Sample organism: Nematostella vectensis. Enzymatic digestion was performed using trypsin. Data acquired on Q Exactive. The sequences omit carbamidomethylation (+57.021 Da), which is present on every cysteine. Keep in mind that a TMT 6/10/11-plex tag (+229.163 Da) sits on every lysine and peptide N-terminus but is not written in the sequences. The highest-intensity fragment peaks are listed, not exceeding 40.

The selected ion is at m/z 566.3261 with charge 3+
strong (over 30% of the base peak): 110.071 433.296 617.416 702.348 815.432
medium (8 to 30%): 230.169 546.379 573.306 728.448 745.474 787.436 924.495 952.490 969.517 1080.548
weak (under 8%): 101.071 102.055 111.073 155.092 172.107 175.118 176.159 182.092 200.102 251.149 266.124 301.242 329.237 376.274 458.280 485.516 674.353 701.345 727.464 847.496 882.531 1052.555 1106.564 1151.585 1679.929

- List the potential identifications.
  VEDELHQAIGK
Estimated confidence: 99%
Not ruled out: -

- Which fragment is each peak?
  imm. Q 101.071 | imm. E 102.055 | imm. H 110.071 | imm. H 13C 111.073 | internal-QA-CO 172.107 | internal-QA 200.102 | cleaved tag 230.169 | internal-LH 251.149 | internal-HQ 266.124 | a1 301.242 | b1 329.237 | y1 376.274 | y2 433.296 | b2 458.280 | y3 546.379 | b3 573.306 | y4 617.416 | a4 674.353 | b4 702.348 | y5-NH3 728.448 | y5 745.474 | a5 787.436 | b5 815.432 | y6 882.531 | a6 924.495 | b6 952.490 | a7 1052.555 | b7 1080.548 | b8 1151.585

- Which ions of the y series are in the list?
  y1, y2, y3, y4, y5 and y6.